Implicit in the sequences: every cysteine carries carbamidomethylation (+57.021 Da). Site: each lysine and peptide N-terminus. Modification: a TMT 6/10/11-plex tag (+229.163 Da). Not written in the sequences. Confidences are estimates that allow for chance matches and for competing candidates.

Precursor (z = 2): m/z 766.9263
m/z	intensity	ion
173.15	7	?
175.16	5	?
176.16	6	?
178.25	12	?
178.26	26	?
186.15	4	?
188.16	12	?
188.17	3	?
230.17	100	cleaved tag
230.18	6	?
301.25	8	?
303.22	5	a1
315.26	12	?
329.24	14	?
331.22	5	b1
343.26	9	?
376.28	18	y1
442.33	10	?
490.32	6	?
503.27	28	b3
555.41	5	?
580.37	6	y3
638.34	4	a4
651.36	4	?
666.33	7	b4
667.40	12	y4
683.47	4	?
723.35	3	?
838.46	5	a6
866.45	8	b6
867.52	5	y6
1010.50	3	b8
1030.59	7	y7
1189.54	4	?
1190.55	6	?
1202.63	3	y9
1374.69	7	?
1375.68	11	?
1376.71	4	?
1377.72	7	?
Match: TGDYTVSGFK
ID confidence: high
Competing matches: none
Modified residues: only the fixed ones; Formula: C64[13C]8H111N13[15N]2O21; Mass error: +6.0 ppm; Intensity explained: 52%; Cleavages seen: 7 of 9; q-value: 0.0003; Protein: Methylenetetrahydrofolate reductase (Dhaf_0077, B8FY41); Residues: 112-121; Organism: Desulfitobacterium hafniense; Termini: one end was not made by the enzyme; Residues the ladder does not order: G2-D3, T5-V6

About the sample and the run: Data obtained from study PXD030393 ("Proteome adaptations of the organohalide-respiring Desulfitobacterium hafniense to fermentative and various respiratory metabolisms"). organism=Desulfitobacterium hafniense DCB-2. The protease used was trypsin. Acquired on Orbitrap Fusion Lumos with HCD.